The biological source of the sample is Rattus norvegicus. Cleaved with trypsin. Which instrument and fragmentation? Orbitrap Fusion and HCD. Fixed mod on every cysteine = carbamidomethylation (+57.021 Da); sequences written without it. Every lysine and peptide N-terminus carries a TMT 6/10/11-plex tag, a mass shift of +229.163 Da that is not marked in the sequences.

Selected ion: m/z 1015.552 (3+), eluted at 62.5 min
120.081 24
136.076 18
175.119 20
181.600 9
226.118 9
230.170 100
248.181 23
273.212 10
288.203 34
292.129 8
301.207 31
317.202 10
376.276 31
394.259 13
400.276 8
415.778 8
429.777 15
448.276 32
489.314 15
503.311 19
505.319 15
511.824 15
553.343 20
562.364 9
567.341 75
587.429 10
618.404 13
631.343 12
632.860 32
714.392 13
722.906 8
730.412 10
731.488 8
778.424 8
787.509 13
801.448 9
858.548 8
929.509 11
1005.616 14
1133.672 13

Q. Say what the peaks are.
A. 230.170 [whole tag] | 567.341 [b6^2] | 632.860 [b7^2] | 376.276 [y1] | 120.081 [immonium F] | 503.311 [b5^2] | 136.076 [immonium Y] | 429.777 [b4^2] | 505.319 [y2] | 1005.616 [b5] | 1133.672 [b6] | 618.404 [y3] | 394.259 [b3^2] | 787.509 [b3] | 714.392 [b8^2] | 587.429 [b1] | 778.424 [b9^2] | 731.488 [y4] | 292.129 [internal YQ] | 858.548 [b4]

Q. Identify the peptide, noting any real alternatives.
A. {"KAEAFQMYQEAAQLDMLLEK": 0.99}

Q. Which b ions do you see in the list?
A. b1, b3, b4, b5, b6, b7, b8 and b9.

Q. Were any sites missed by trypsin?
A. missed=1; after K1.

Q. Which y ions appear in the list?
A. y1, y2, y3 and y4.

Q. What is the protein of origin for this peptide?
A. Flotillin-1 (Flot1, Q9Z1E1), residues 341 to 360; it is shared, with other genes numbering 1.